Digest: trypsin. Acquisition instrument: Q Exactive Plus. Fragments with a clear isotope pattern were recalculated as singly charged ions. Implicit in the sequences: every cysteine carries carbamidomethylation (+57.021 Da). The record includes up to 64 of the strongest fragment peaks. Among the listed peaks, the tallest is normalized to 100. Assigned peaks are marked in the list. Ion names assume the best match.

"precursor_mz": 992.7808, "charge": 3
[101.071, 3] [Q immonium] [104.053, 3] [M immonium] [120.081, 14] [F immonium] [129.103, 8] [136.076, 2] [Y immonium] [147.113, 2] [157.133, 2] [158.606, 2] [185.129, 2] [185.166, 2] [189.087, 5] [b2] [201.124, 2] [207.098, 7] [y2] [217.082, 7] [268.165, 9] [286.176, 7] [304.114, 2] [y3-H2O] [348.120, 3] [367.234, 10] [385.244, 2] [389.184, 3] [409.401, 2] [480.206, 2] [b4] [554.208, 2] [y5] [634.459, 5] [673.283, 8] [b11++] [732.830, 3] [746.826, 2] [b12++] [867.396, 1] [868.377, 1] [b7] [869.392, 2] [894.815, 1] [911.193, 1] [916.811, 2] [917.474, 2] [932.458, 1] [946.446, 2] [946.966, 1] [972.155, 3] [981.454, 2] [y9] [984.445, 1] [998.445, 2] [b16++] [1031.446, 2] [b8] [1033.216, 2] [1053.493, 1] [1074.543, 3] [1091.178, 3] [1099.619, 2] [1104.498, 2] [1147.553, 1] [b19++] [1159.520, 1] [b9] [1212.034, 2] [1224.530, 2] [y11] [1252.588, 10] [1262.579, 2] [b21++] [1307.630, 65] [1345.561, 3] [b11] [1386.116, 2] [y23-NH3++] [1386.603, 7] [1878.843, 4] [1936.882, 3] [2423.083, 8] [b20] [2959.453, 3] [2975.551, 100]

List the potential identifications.
STQYMKEYQDAFLFNELKGETMDTS
Assignment confidence: 0.99

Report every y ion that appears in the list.
y2, y5, y9 and y11.

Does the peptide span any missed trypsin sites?
Yes, 2; the enzyme did not cut after K6 and K18.

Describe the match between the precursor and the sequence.
A theoretical m/z of 992.7808 puts the error at 0.0 ppm.